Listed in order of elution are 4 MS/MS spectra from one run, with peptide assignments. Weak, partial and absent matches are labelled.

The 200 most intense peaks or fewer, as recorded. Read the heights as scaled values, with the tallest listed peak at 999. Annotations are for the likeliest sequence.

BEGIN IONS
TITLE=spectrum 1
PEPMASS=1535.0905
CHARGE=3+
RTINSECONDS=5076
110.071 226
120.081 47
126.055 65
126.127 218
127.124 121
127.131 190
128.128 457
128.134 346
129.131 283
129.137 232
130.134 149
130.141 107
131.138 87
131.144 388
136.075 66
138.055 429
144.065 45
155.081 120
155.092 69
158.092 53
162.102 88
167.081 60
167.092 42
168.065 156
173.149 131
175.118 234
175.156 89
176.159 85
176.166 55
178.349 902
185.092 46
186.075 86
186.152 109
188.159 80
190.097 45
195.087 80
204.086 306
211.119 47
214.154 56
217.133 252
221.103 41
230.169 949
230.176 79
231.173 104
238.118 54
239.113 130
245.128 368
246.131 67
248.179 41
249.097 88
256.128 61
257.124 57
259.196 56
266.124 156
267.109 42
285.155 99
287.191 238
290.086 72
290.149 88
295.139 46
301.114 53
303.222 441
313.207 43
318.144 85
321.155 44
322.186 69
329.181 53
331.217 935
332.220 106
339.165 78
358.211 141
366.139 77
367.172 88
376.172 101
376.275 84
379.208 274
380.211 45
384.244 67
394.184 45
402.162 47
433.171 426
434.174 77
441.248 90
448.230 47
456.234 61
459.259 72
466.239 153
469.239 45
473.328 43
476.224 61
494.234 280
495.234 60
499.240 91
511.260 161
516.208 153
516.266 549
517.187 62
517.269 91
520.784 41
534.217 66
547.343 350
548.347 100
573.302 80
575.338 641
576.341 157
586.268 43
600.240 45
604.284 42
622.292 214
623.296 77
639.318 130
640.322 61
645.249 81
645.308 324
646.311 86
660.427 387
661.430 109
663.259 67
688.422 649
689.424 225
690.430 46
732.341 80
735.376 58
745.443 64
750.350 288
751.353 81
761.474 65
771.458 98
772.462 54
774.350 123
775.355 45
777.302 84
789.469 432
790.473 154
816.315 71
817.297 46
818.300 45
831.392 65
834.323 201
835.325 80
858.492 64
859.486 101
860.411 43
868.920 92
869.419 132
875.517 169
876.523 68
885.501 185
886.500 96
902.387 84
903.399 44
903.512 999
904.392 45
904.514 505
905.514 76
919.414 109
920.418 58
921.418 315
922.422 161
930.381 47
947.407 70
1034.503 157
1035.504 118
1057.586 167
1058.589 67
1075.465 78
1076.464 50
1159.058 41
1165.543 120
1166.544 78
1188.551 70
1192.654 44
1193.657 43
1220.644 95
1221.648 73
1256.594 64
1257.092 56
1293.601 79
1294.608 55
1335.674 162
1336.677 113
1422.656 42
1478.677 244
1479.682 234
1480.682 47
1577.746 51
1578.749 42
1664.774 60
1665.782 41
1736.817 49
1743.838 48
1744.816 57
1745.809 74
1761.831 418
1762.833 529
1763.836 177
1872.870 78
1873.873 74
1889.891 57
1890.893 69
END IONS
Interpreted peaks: 175.118 = y1; 322.186 = y2; 379.208 = y3; 516.266 = y4; 645.308 = y5; 774.350 = y6; 921.418 = y7; 1034.503 = y8; 1165.543 = y9; 1293.601 = y10; 1478.677 = y12; 1577.746 = y13; 1664.774 = y14; 1761.831 = y15; 1889.891 = y16; 331.217 = b1; 575.338 = b3; 688.422 = b4; 789.469 = b5; 903.512 = b6; 1057.586 = b8; 1220.644 = b9; 1335.674 = b10; 1736.817 = b14; 158.092 = y1-NH3; 499.240 = y4-NH3; 904.392 = y7-NH3; 1744.816 = y15-NH3; 1872.870 = y16-NH3; 771.458 = b5-H2O; 885.501 = b6-H2O; 303.222 = a1; 547.343 = a3; 660.427 = a4; 761.474 = a5; 875.517 = a6; 1192.654 = a9; 155.081 = internal PG; 167.081 = internal PS-H2O; 167.092 = internal HG-CO; 185.092 = internal PS; 195.087 = internal HG; 211.119 = internal TH-CO; 217.133 = internal PF-CO; 221.103 = internal TH-H2O; 238.118 = internal PGT-H2O; 239.113 = internal TH; 245.128 = internal PF; 249.097 = internal EH-H2O; 256.128 = internal PGT; 257.124 = internal QQ; 266.124 = internal HQ; 267.109 = internal EH; 285.155 = internal NGI; 301.114 = internal ENG; 318.144 = internal PGY; 329.181 = internal ITN; 358.211 = internal PFI; 367.172 = internal THQ; 394.184 = internal HQQ; 402.162 = internal TENG; 433.171 = internal PGYD; 459.259 = internal PFIT; 469.239 = internal PSVGQ; 494.234 = internal PGTTH; 534.217 = internal PGYDT; 573.302 = internal PFITN; 622.292 = internal PGTTHQ; 663.259 = internal PGYDTE; 110.071 = imm H; 120.081 = imm F; 136.075 = imm Y; 230.169 = whole tag; 126.127 = tag reporter; 127.124 = tag reporter; 127.131 = tag reporter; 128.128 = tag reporter; 128.134 = tag reporter; 129.131 = tag reporter; 129.137 = tag reporter; 130.134 = tag reporter; 130.141 = tag reporter; 131.138 = tag reporter; 131.144 = tag reporter; 231.173 = whole tag isotope; 246.131 = internal PF isotope; 332.220 = b1 isotope; 380.211 = y3 isotope; 434.174 = internal PGYD isotope; 495.234 = internal PGTTH isotope; 517.269 = y4 isotope; 548.347 = a3 isotope; 576.341 = b3 isotope; 623.296 = internal PGTTHQ isotope; 646.311 = y5 isotope; 661.430 = a4 isotope; 689.424 = b4 isotope; 690.430 = b4 2nd isotope; 772.462 = b5-H2O isotope; 775.355 = y6 isotope; 790.473 = b5 isotope; 876.523 = a6 isotope; 886.500 = b6-H2O isotope; 904.514 = b6 isotope; 905.514 = b6 2nd isotope; 922.422 = y7 isotope; 1035.504 = y8 isotope; 1058.589 = b8 isotope; 1166.544 = y9 isotope; 1193.657 = a9 isotope; 1221.648 = b9 isotope; 1294.608 = y10 isotope; 1336.677 = b10 isotope; 1479.682 = y12 isotope; 1480.682 = y12 2nd isotope; 1578.749 = y13 isotope; 1665.782 = y14 isotope; 1745.809 = y15-NH3 isotope; 1762.833 = y15 isotope; 1763.836 = y15 2nd isotope; 1873.873 = y16-NH3 isotope; 1890.893 = y16 isotope
Ranking:
1) [TMT6plex]-TPFITNPGYDTENGIQLPGTTHQQPSVGQQMIFEEHGFR picked at isotope +2 75%
2) [TMT6plex]-TPFITNPGYDTEN[Deamidated]GIQLPGTTHQQPSVGQQMIFEEHGFR picked at isotope +1 15%
Protein: Fibronectin (Fn1, P11276)
Position in protein: 2110-2148
Taxon: Mus musculus

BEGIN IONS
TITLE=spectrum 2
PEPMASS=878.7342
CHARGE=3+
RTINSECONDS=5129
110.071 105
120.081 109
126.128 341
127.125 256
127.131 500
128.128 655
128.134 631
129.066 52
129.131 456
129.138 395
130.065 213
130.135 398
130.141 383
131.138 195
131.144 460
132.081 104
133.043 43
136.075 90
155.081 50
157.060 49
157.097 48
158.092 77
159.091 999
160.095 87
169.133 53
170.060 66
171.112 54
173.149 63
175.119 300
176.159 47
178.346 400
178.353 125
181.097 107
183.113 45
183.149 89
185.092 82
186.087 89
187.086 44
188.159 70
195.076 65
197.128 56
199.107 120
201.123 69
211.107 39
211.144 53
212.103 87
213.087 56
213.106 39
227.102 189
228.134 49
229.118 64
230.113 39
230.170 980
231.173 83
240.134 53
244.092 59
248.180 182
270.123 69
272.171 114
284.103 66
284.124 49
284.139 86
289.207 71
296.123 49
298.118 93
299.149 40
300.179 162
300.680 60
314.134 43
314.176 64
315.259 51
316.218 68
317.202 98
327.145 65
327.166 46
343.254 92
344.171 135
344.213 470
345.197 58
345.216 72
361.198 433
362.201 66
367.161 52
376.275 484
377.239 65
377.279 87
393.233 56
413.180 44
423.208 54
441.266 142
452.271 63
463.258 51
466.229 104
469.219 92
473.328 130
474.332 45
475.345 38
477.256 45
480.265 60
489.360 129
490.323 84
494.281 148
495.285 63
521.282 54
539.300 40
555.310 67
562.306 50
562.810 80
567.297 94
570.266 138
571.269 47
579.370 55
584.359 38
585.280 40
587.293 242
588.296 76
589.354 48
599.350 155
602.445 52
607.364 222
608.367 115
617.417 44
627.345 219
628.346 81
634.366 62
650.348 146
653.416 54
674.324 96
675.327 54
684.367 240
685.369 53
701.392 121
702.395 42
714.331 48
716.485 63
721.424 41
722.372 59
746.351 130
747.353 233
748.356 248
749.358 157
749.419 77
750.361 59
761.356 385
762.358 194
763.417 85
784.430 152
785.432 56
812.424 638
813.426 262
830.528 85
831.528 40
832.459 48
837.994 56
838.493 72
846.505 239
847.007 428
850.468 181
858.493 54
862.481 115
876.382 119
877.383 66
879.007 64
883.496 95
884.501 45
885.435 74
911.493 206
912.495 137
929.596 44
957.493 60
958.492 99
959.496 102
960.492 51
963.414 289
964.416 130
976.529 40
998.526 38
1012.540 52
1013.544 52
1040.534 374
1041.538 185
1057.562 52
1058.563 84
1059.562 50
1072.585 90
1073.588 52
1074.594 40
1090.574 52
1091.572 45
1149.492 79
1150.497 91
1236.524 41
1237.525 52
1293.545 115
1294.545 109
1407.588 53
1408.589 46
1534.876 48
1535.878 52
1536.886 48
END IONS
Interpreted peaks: 175.119 = y1; 361.198 = y2; 587.293 = y4; 674.324 = y5; 761.356 = y6; 876.382 = y7; 963.414 = y8; 1149.492 = y9; 1236.524 = y10; 1293.545 = y11; 344.213 = b1; 441.266 = b2; 627.345 = b3; 684.367 = b4; 812.424 = b5; 911.493 = b6; 1040.534 = b7; 158.092 = y1-NH3; 344.171 = y2-NH3; 570.266 = y4-NH3; 316.218 = a1; 599.350 = a3; 784.430 = a5; 883.496 = a6; 1012.540 = a7; 296.123 = internal SPE-H2O; 314.134 = internal SPE; 413.180 = internal PEW; 469.219 = internal PWGQ; 159.091 = imm W; 230.170 = whole tag; 126.128 = tag reporter; 127.125 = tag reporter; 127.131 = tag reporter; 128.128 = tag reporter; 128.134 = tag reporter; 129.131 = tag reporter; 129.138 = tag reporter; 130.135 = tag reporter; 130.141 = tag reporter; 131.138 = tag reporter; 131.144 = tag reporter; 160.095 = imm W isotope; 231.173 = whole tag isotope; 345.216 = b1 isotope; 362.201 = y2 isotope; 571.269 = y4-NH3 isotope; 588.296 = y4 isotope; 628.346 = b3 isotope; 675.327 = y5 isotope; 685.369 = b4 isotope; 762.358 = y6 isotope; 785.432 = a5 isotope; 813.426 = b5 isotope; 877.383 = y7 isotope; 884.501 = a6 isotope; 912.495 = b6 isotope; 964.416 = y8 isotope; 1013.544 = a7 isotope; 1041.538 = b7 isotope; 1150.497 = y9 isotope; 1237.525 = y10 isotope; 1294.545 = y11 isotope
Ranking:
1) [TMT6plex]-NPWGQVEWN[Deamidated]GSWSDSSPEWR 60%
2) [TMT6plex]-NPWGQVEWNGSWSDSSPEWR picked at isotope +1 30%
Protein: Calpain-9 (CAPN9, O14815)
Position in protein: 278-297
Taxon: Homo sapiens

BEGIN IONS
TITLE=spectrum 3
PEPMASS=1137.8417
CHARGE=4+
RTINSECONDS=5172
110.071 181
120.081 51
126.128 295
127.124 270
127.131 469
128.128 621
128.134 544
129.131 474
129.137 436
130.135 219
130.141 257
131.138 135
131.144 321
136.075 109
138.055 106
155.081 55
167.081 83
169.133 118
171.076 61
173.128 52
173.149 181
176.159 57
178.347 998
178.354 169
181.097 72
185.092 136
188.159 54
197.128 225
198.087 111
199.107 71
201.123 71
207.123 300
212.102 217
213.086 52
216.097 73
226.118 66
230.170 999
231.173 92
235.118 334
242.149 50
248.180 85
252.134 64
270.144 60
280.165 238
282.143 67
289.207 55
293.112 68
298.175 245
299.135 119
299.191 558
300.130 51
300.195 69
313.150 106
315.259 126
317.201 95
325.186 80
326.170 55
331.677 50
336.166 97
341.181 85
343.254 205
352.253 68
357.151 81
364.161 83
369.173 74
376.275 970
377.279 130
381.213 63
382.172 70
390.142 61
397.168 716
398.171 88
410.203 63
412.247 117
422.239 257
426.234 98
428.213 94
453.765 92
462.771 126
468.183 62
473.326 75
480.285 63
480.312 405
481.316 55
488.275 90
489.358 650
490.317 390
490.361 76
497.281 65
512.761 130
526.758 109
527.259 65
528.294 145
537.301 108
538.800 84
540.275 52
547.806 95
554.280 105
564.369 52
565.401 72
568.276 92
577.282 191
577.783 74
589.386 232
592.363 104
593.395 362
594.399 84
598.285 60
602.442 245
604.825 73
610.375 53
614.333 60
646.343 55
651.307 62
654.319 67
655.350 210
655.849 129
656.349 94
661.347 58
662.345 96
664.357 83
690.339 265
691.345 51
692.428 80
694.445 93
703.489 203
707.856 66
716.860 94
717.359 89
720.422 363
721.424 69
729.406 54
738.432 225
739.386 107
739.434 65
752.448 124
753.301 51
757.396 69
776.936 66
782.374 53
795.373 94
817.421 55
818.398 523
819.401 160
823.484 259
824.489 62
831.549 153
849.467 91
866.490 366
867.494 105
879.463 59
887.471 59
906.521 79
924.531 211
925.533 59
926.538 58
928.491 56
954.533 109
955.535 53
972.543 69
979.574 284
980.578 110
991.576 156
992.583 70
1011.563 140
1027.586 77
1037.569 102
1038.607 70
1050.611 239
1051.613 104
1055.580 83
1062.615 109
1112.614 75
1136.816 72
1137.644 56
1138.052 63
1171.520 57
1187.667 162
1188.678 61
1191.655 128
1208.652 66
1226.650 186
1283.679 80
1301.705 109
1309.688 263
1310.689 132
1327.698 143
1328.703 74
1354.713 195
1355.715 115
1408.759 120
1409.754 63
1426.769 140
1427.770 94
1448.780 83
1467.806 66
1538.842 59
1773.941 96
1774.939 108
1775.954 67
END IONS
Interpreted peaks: 376.275 = y1; 489.358 = y2; 602.442 = y3; 703.489 = y4; 831.549 = y5; 991.576 = y6; 1062.615 = y7; 1191.655 = y8; 1354.713 = y9; 1467.806 = y10; 1538.842 = y11; 343.254 = b1; 480.312 = b2; 593.395 = b3; 694.445 = b4; 823.484 = b5; 412.247 = b5++; 924.531 = b6; 462.771 = b6++; 1011.563 = b7; 1112.614 = b8; 1226.650 = b9; 1327.698 = b10; 664.357 = b10++; 1426.769 = b11; 906.521 = b6-H2O; 453.765 = b6-H2O++; 497.281 = b7-H2O++; 547.806 = b8-H2O++; 1208.652 = b9-H2O; 604.825 = b9-H2O++; 1309.688 = b10-H2O; 655.350 = b10-H2O++; 1408.759 = b11-H2O; 315.259 = a1; 565.401 = a3; 252.134 = internal PTA-H2O; 270.144 = internal PTA; 280.165 = internal TVP-H2O; 298.175 = internal TVP; 300.130 = internal NGQ; 313.150 = internal PNT; 341.181 = internal PTAA; 390.142 = internal C[Carbamidomethyl]QT; 428.213 = internal PTAAS; 598.285 = internal PNTSPT; 110.071 = imm H; 136.075 = imm Y; 230.170 = whole tag; 126.128 = tag reporter; 127.124 = tag reporter; 127.131 = tag reporter; 128.128 = tag reporter; 128.134 = tag reporter; 129.131 = tag reporter; 129.137 = tag reporter; 130.135 = tag reporter; 130.141 = tag reporter; 131.138 = tag reporter; 131.144 = tag reporter; 231.173 = whole tag isotope; 377.279 = y1 isotope; 481.316 = b2 isotope; 490.361 = y2 isotope; 594.399 = b3 isotope; 655.849 = b10-H2O++ isotope; 656.349 = b10-H2O++ 2nd isotope; 824.489 = b5 isotope; 925.533 = b6 isotope; 926.538 = b6 2nd isotope; 992.583 = y6 isotope; 1310.689 = b10-H2O isotope; 1328.703 = b10 isotope; 1355.715 = y9 isotope; 1409.754 = b11-H2O isotope; 1427.770 = b11 isotope
Ranking:
1) [TMT6plex]-IHITETSTNTVPNTSPTAASASADLNGQAIYEAC[Carbamidomethyl]QTILK[TMT6plex] picked at isotope +1 75%
2) [TMT6plex]-IHITETSTNTVPNTSPTAASASADLN[Deamidated]GQAIYEAC[Carbamidomethyl]QTILK[TMT6plex] 15%
Protein: Xanthine dehydrogenase/oxidase (Xdh, Q00519)
Position in protein: 1064-1102
Taxon: Mus musculus

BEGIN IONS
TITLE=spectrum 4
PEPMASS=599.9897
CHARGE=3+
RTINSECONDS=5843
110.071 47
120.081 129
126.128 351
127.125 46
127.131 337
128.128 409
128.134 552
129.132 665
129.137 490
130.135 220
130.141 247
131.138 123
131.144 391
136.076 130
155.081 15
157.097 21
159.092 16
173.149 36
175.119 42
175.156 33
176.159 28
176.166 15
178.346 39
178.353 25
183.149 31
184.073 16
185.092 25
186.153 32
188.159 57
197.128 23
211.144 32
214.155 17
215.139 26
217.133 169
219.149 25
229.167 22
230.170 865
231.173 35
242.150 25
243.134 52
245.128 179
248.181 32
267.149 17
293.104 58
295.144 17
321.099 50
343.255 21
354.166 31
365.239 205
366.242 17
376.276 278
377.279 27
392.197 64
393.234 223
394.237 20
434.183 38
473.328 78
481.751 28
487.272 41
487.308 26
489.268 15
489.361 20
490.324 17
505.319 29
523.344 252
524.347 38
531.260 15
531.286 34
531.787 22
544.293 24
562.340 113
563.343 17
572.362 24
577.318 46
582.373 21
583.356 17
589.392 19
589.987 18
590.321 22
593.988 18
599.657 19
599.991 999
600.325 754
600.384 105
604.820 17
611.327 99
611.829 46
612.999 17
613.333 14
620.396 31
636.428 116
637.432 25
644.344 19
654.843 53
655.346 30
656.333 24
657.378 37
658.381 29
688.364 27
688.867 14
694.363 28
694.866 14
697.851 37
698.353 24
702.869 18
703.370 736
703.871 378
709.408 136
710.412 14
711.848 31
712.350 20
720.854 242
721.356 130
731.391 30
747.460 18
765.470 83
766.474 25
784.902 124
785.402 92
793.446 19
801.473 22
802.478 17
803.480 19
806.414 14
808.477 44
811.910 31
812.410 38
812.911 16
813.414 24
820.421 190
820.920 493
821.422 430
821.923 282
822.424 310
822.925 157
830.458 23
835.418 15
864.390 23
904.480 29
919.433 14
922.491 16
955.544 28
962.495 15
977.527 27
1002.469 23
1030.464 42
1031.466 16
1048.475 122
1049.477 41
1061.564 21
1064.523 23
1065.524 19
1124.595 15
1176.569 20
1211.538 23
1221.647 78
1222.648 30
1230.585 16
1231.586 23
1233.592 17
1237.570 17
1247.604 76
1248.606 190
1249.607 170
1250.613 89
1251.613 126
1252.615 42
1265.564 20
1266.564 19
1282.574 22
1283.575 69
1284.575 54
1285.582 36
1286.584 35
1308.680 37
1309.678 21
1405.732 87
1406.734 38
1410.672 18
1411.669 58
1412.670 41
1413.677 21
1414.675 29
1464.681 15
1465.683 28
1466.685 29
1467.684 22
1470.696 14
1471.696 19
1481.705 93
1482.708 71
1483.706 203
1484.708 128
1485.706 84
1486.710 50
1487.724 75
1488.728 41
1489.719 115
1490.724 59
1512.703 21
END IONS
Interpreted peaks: no ion series assigned
Ranking: no confident match

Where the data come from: Species in the dataset: Homo sapiens and Mus musculus. Sample details: material: patient-derived xenograft tumor; clinical group: ER-positive breast cancer; fraction: 04. Digest: trypsin. Data were collected with HCD fragmentation on LTQ Orbitrap.